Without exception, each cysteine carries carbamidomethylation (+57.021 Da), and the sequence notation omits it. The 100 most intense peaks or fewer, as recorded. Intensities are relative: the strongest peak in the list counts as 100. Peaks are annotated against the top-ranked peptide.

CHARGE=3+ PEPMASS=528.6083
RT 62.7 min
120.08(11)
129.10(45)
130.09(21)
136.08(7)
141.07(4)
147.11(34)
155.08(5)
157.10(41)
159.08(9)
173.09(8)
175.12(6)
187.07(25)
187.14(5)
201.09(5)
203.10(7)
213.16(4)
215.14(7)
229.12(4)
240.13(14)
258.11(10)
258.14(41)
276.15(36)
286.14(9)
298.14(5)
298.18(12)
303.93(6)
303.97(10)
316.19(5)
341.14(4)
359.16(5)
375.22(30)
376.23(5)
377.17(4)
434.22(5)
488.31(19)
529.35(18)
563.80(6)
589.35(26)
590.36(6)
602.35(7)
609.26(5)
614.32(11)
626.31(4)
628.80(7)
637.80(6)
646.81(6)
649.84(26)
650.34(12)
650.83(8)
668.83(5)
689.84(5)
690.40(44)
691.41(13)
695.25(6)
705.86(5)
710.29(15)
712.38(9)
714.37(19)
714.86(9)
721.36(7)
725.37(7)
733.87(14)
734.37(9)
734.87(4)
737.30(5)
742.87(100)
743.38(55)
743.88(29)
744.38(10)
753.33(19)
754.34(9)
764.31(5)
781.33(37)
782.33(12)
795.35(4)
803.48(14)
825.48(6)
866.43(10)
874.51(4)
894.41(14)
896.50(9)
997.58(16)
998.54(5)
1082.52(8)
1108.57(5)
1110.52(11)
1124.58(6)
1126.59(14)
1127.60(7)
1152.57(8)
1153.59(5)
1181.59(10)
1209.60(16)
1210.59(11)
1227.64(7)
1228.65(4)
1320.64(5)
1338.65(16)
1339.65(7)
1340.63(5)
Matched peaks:
- 147.11: y1
- 276.15: y2
- 375.22: y3
- 488.31: y4
- 589.35: y5
- 690.40: y6
- 803.48: y7
- 874.51: y8
- 1126.59: y10
- 563.80: y10++
- 1227.64: y11
- 614.32: y11++
- 649.84: y12++
- 714.37: y13++
- 742.87: y14++
- 157.10: b2
- 286.14: b3
- 609.26: b6
- 710.29: b7
- 781.33: b8
- 894.41: b9
- 1209.60: b12
- 130.09: y1-NH3
- 1108.57: y10-H2O
- 705.86: y13-NH3++
- 733.87: y14-H2O++
- 129.10: a2
- 258.14: a3
- 753.33: a8
- 866.43: a9
- 1181.59: a12
- 155.08: internal AT-H2O
- 159.08: internal GE-CO
- 173.09: internal AT
- 187.07: internal GE
- 187.14: internal LT-CO
- 201.09: internal EA
- 203.10: internal TT
- 213.16: internal LV
- 215.14: internal LT
- 229.12: internal VE
- 258.11: internal GEA
- 298.18: internal LTT-H2O
- 316.19: internal LTT
- 359.16: internal GEAT
- 376.23: y3 isotope
- 590.36: y5 isotope
- 650.34: y12++ isotope
- 691.41: y6 isotope
- 743.38: y14++ isotope
- 743.88: y14++ 2nd isotope
- 744.38: y14++ 3rd isotope
- 754.34: a8 isotope
- 782.33: b8 isotope
- 1127.60: y10 isotope
- 1228.65: y11 isotope
First choice: VGEATETALTTLVEK plus a sodium ion in place of a proton (+21.982 Da), site not determined
Probability: 90%
Protein match: Sarcoplasmic/endoplasmic reticulum calcium ATPase 1 (Atp2a1, Q8R429)
Protein's organism: Mus musculus
Observed mass: 1582.803 Da

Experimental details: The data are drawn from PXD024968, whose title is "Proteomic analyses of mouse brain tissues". Biological source: Mus musculus. The peptides come from proteins digested with trypsin. MS2 spectra: HCD, acquired on Q Exactive HF.